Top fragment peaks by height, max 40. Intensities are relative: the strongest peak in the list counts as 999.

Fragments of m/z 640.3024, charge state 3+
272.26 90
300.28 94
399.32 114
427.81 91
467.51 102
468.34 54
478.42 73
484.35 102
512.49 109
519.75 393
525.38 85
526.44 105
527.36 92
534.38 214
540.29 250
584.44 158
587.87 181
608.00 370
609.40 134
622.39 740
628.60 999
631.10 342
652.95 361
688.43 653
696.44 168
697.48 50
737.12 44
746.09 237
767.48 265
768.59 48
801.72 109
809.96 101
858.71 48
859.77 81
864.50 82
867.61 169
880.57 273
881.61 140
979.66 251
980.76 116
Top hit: QGDQDAHEAIR(+10.01)PSSTMR(+10.01)
Est. probability: 0.99
Monoisotopic mass: 1917.8866 Da | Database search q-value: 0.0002 | Measured neutral mass: 1917.885 Da
Matched peaks:
272.26 90 ?
300.28 94 ?
399.32 114 ?
427.81 91 y7++
467.51 102 ?
468.34 54 ?
478.42 73 ?
484.35 102 y8++
512.49 109 ?
519.75 393 y9++
525.38 85 ?
526.44 105 ?
527.36 92 ?
534.38 214 ?
540.29 250 ?
584.44 158 y10++
587.87 181 ?
608.00 370 ?
609.40 134 ?
622.39 740 ?
628.60 999 ?
631.10 342 ?
652.95 361 y11++
688.43 653 y6 or y12++
696.44 168 ?
697.48 50 ?
737.12 44 y13-H2O++
746.09 237 y13++
767.48 265 ?
768.59 48 ?
801.72 109 ?
809.96 101 y14++
858.71 48 ?
859.77 81 ?
864.50 82 ?
867.61 169 y15++
880.57 273 ?
881.61 140 ?
979.66 251 ?
980.76 116 ?

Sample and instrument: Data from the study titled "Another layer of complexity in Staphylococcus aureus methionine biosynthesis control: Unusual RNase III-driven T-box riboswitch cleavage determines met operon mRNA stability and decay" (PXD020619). The sample originates from Staphylococcus aureus subsp. aureus str. Newman. Conditions of this sample: strain: Newman; material: cells; medium: chemically defined medium without methionine; treatment: methionine addition after methionine deprivation; dose: 10 mM methionine. Peptides were generated by digestion with trypsin. Expect fragment mass errors of up to 0.5 m/z.